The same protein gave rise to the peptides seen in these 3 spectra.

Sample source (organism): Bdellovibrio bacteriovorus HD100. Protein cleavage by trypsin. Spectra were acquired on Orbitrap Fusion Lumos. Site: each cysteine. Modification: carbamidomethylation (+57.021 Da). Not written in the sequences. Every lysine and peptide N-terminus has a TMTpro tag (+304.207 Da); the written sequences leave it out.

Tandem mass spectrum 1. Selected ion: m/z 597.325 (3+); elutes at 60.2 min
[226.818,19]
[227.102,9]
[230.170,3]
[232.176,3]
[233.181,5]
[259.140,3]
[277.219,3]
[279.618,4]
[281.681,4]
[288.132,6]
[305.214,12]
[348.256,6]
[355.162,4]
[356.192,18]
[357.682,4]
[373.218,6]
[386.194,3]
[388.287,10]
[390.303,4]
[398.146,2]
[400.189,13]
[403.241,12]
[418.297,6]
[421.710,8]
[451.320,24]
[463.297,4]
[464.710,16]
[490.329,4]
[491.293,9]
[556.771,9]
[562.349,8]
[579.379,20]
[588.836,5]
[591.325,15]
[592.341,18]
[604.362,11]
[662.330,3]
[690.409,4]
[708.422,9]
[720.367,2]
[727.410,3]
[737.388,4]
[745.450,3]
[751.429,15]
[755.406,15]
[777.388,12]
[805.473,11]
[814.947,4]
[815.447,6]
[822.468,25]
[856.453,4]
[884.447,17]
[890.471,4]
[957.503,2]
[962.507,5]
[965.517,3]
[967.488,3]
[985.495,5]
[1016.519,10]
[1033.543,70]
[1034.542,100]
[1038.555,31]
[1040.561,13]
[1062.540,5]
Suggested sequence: WTYETPEQK
Probability: 99%
Identified fragments: {"451.32": "y1", "579.38": "y2", "708.42": "y3", "805.47": "y4", "403.24": "y4(2+)", "491.29": "b1", "592.34": "b2", "755.41": "b3", "884.45": "b4", "985.50": "b5", "562.35": "y2-NH3", "281.68": "y2-NH3(2+)", "690.41": "y3-H2O", "737.39": "b3-H2O", "967.49": "b5-H2O", "463.30": "a1", "727.41": "a3", "856.45": "a4", "957.50": "a5", "591.33": "parent-H2O(3+)", "355.16": "internal PEQ", "305.21": "cleaved tag"}

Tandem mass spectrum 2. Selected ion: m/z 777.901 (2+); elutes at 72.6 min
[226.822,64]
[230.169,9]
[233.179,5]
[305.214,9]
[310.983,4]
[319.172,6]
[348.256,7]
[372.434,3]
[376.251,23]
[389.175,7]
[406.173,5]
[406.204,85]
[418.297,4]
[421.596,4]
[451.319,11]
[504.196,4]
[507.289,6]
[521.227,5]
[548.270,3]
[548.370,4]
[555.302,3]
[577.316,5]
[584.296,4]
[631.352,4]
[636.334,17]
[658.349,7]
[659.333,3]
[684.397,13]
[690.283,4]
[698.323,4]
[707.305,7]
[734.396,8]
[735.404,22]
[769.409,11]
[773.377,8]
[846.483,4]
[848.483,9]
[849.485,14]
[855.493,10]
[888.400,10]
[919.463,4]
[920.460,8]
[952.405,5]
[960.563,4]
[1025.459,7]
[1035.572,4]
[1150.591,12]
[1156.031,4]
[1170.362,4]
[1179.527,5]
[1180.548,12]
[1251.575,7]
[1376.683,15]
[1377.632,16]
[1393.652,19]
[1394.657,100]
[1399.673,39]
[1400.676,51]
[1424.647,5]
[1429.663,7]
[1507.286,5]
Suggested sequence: AMEVIWDSGSR
Probability: 99%
Identified fragments: {"319.17": "y3", "406.20": "y4", "521.23": "y5", "707.31": "y6", "919.46": "y8", "1179.53": "y10", "376.25": "b1", "507.29": "b2", "636.33": "b3", "735.40": "b4", "848.48": "b5", "389.18": "y4-NH3", "504.20": "y5-NH3", "690.28": "y6-NH3", "348.26": "a1", "305.21": "cleaved tag"}

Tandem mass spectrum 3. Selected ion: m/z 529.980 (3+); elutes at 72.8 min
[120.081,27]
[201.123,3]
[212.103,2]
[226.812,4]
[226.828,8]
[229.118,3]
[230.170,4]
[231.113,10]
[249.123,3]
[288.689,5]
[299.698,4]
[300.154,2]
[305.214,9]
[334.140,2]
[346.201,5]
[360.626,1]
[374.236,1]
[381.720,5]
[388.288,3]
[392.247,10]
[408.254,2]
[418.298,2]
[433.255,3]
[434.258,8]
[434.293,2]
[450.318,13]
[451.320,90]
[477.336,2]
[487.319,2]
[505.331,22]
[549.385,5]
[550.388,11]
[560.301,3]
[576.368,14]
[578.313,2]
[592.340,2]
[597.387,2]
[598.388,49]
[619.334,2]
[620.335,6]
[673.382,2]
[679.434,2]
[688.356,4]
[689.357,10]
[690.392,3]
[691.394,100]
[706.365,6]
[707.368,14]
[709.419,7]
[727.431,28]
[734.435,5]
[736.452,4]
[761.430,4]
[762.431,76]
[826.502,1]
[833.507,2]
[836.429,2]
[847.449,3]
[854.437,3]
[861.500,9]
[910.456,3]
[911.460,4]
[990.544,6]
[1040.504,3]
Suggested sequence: SLADAVEFK
Probability: 99%
Identified fragments: {"451.32": "y1", "598.39": "y2", "299.70": "y2(2+)", "727.43": "y3", "826.50": "y4", "392.25": "b1", "505.33": "b2", "576.37": "b3", "691.39": "b4", "762.43": "b5", "861.50": "b6", "990.54": "b7", "434.29": "y1-NH3", "709.42": "y3-H2O", "487.32": "b2-H2O", "673.38": "b4-H2O", "477.34": "a2", "734.44": "a5", "833.51": "a6", "201.12": "internal VE-CO", "229.12": "internal VE", "300.15": "internal LAD", "120.08": "imm F", "305.21": "cleaved tag"}
Looks chimeric with: EWSFGEVK [z=3] - y2 550.39, b2 620.34, y3 679.43, b3 707.37, y4 736.45, b4 854.44, b5 911.46, b6 1040.50

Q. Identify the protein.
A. Type I restriction enzyme endonuclease subunit (hsdR, Q6MH63).

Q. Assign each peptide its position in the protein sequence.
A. AMEVIWDSGSR (264-274), SLADAVEFK (357-365), WTYETPEQK (823-831).

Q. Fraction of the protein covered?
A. Out of 1075 residues, 29; that is 3%.